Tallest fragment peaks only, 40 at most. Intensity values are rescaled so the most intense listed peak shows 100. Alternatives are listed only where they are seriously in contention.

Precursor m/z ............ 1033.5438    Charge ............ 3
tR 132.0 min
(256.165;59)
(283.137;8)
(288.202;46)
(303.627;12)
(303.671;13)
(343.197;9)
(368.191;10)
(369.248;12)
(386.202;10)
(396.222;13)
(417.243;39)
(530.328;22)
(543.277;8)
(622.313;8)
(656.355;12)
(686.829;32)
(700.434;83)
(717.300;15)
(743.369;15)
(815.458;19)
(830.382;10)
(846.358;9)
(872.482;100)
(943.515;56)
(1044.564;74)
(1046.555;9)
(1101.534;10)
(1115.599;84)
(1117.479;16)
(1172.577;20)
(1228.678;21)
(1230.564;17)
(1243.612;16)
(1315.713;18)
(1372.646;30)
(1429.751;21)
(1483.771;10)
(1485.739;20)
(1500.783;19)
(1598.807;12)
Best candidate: AAIISAEGDSK(+58.01)AAELIANSLATAGDGLIELR
Estimated confidence: 0.70
Competing matches: none in contention
Precursor neutral mass: 3097.610 Da
Assigned peaks:
- 256.165: b3
- 288.202: y2
- 369.248: b4
- 386.202: internal IANS
- 417.243: y3
- 530.328: y4
- 622.313: b13^2+
- 656.355: b7
- 686.829: b14^2+
- 700.434: y6
- 743.369: b15^2+
- 815.458: y7
- 872.482: y8
- 943.515: y9
- 1044.564: y10
- 1101.534: b11
- 1115.599: y11
- 1172.577: b12
- 1228.678: y12
- 1243.612: b13
- 1315.713: y13
- 1372.646: b14
- 1429.751: y14
- 1483.771: y15-NH3
- 1485.739: b15
- 1500.783: y15
- 1598.807: b16

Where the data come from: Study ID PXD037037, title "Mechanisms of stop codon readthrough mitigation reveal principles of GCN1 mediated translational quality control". Species in the dataset: Caenorhabditis elegans and Homo sapiens. The study examines how metazoan cells clear proteins made by stop codon readthrough into the 3′UTR, involving the BAG6 chaperone complex and the ribosome collision sensor GCN1. Proteomics covers affinity pull-downs (GFP-Trap interactome and mRNA pull-down of a YFP reporter) from C. elegans and samples from human HEK293 cells. Enzyme: trypsin. The spectra come from Q Exactive HF, and fragmentation was by HCD.